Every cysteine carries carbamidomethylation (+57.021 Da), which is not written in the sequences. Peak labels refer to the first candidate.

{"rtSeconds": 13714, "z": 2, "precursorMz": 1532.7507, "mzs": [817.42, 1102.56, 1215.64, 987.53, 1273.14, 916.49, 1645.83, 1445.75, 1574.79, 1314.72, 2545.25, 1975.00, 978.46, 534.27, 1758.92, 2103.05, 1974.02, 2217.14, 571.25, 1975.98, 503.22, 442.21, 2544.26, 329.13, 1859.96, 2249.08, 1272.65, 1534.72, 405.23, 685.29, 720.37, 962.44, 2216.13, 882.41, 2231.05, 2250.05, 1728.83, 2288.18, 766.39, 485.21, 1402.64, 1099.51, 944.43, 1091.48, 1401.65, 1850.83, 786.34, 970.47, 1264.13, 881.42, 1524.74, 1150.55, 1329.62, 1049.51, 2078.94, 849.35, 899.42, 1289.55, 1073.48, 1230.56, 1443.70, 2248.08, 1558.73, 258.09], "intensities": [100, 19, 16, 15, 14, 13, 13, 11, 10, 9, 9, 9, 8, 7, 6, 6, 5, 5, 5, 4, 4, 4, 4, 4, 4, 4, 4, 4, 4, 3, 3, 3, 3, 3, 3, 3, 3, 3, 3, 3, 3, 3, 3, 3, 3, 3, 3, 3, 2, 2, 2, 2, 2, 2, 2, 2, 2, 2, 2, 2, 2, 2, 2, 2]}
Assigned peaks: 405.23 -> y3 +MVR; 534.27 -> y4 +E; 720.37 -> y6 +SV; 817.42 -> y7 +P; 916.49 -> y8 +V; 987.53 -> y9 +A; 1102.56 -> y10 +D; 1215.64 -> y11 +I; 1314.72 -> y12 +V; 1445.75 -> y13 +M; 1574.79 -> y14 +E; 1645.83 -> y15 +A; 1758.92 -> y16 +L; 1859.96 -> y17 +T; 1974.02 -> y18 +N; 2103.05 -> y19 +E; 2216.13 -> y20 +L; 2544.26 -> y23 +PCA; 849.35 -> b9; 962.44 -> b10 +L; 1091.48 -> b11 +E; 2248.08 -> b22; 1264.13 -> y23-NH3++; 503.22 -> b6-H2O; 944.43 -> b10-H2O; 1073.48 -> b11-H2O; 1289.55 -> b13-NH3; 1401.65 -> b14-H2O; 1402.64 -> b14-NH3; 2231.05 -> b22-NH3; 258.09 -> internal PC; 329.13 -> internal APC; 442.21 -> internal PCAL; 571.25 -> internal PCALE; 685.29 -> internal PCALEN; 2217.14 -> y20 M+1; 2249.08 -> b22 M+1; 2545.25 -> y23 M+1
Candidate sequences:
1. GTSFGAPCALENTLAEMVIDAVPSVEMVR [99%]
Chemical formula: C131H214N34O44S3
Calculated monoisotopic mass: 3063.4715 Da
Mass error: +5.0 ppm
Matched intensity: 77%
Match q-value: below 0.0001
Neutral mass: 3063.487 Da

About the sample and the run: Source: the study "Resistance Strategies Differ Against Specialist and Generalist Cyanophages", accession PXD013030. Experimental condition: organism: Synechococcus; treatment: cyanophage infection. The digestion used trypsin. The instrument in this experiment was Q Exactive; ions were fragmented by HCD.